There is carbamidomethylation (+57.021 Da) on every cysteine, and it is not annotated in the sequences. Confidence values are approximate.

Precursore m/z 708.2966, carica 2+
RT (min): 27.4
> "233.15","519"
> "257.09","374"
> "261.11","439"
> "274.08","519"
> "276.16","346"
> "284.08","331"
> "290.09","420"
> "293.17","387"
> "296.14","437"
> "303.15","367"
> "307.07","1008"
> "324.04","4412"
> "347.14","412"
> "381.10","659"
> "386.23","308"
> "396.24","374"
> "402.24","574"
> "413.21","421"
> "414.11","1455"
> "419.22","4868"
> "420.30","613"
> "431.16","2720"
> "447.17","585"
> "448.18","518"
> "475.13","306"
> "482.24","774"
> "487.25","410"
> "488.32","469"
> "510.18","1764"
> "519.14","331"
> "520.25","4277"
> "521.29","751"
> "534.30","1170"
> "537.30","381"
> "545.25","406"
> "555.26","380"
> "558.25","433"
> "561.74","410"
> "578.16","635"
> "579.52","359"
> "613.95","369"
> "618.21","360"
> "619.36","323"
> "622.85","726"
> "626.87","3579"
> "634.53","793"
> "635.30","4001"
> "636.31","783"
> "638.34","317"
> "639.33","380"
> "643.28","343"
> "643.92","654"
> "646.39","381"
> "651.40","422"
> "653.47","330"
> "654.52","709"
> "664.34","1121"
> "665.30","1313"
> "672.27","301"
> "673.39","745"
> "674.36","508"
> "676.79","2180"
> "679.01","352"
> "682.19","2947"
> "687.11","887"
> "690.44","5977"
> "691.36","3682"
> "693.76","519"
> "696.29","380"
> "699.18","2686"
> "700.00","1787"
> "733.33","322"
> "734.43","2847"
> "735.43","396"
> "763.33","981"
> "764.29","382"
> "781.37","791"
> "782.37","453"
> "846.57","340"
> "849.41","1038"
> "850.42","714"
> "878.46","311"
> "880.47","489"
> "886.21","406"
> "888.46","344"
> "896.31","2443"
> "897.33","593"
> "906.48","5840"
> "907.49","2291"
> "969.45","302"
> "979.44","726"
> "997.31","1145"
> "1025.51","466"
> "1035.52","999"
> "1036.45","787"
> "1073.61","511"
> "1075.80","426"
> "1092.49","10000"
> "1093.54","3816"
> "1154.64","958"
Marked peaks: 419.22 [y3 +PFR] | 520.25 [y4 +T] | 635.30 [y5 +D] | 734.43 [y6 +V] | 849.41 [y7 +D] | 906.48 [y8 +G] | 1035.52 [y9 +E] | 1092.49 [y10 +G] | 626.87 [y11^2 +C] | 324.04 [b2 +YC] | 381.10 [b3 +G] | 510.18 [b4 +E] | 682.19 [b6 +GD] | 781.37 [b7 +V] | 896.31 [b8 +D] | 997.31 [b9 +T] | 402.24 [y3-NH3] | 888.46 [y8-H2O] | 307.07 [b2-NH3] | 664.34 [b6-H2O] | 763.33 [b7-H2O] | 296.14 [a2] | 482.24 [a4] | 699.18 [precursor-H2O^2] | 420.30 [y3+i] | 521.29 [y4+i] | 636.31 [y5+i] | 735.43 [y6+i] | 764.29 [b7-H2O+i] | 782.37 [b7+i] | 850.42 [y7+i] | 897.33 [b8+i] | 907.49 [y8+i] | 1036.45 [y9+i] | 1093.54 [y10+i]
Shortlist:
1. YCGEGDVDTPFR [0.99]
Calculated mass: 1414.5823 Da; Precursor mass error: -2.6 ppm; Matched intensity: 61%; Bond coverage: 9 of 11; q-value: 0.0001; Protein: Uncharacterized protein (Tb08.5H5.480, Q57UJ2); Taxon: Trypanosoma brucei; Observed mass: 1414.579 Da; Order not fixed by the main ion series: P10-R12

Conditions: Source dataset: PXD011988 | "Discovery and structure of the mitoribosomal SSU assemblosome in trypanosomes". Sample: Trypanosoma brucei brucei TREU927. Recorded for this sample: strain: TREU927; material: affinity-purified mitoribosomal small subunit assembly intermediate. Digestion enzyme: trypsin. Instrument: LTQ Orbitrap Elite. Fragment masses are of low resolution, good to about 0.5 m/z.